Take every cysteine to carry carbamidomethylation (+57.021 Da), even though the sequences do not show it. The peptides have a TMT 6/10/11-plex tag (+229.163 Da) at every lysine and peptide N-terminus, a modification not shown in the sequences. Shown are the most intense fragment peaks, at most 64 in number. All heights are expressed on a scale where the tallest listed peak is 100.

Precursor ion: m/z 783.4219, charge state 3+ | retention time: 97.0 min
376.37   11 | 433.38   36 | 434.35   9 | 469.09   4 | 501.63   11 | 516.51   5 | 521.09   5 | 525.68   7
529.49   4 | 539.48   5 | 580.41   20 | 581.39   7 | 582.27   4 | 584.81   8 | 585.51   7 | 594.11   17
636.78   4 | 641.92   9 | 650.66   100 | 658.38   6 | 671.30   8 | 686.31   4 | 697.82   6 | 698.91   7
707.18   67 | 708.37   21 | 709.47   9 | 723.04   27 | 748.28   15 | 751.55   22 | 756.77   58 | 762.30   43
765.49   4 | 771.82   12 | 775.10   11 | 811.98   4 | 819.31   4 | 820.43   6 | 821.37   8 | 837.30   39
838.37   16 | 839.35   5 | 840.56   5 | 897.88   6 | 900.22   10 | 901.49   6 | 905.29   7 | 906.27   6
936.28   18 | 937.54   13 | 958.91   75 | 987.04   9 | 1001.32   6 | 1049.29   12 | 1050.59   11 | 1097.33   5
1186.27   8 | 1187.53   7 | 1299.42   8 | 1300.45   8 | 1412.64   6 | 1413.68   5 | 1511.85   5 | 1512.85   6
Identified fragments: 376.37 y1 +K | 433.38 y2 +G | 580.41 y3 +M[+15.9949] | 837.30 y5 +EQ | 936.28 y6 +V | 1049.29 y7 +L | 658.38 b4 | 900.22 b6 +NQ | 1001.32 b7 +T | 594.11 b9++ +GQ | 1299.42 b10 +I | 650.66 b10++ | 1412.64 b11 +L | 707.18 b11++ | 1511.85 b12 +V | 756.77 b12++ | 958.91 b15++ +EQM[+15.9949] | 987.04 b16++ +G | 819.31 y5-H2O | 820.43 y5-NH3 | 584.81 b9-H2O++ | 697.82 b11-H2O++ | 811.98 b13-H2O++ | 434.35 y2 iso1 | 581.39 y3 iso1 | 838.37 y5 iso1 | 1413.68 b11 iso1 | 1512.85 b12 iso1
Best candidate: ADELNQTGQILVEQM[+15.9949]GK
Confidence in the match: confident, 99%
Modifications: oxidation on M15
Molecular formula: C94[13C]8H172N24[15N]2O34S
Monoisotopic mass: 2347.2459 Da
Matched intensity: 62%
Bonds covered: 10 of 16
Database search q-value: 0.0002
From protein: Utrophin (UTRN, P46939)
Location: 745-761
Organism: Homo sapiens
Neutral mass: 2347.244 Da
Stretches of unproven order: A1-L4, N5-Q6, G8-Q9, E13-Q14

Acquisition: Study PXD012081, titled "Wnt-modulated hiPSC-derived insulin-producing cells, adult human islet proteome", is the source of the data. This sample is of Homo sapiens origin. Experimental condition: run type: fraction series; material: hiPSC-derived pancreatic endocrine cells and adult pancreatic islets (mixed in TMT pool); extract: basic pH reversed-phase peptide fraction. The digesting enzyme was trypsin. Mass spectrometer: Orbitrap Fusion. Fragmentation method: CID. Expect fragment mass errors of up to 0.5 m/z.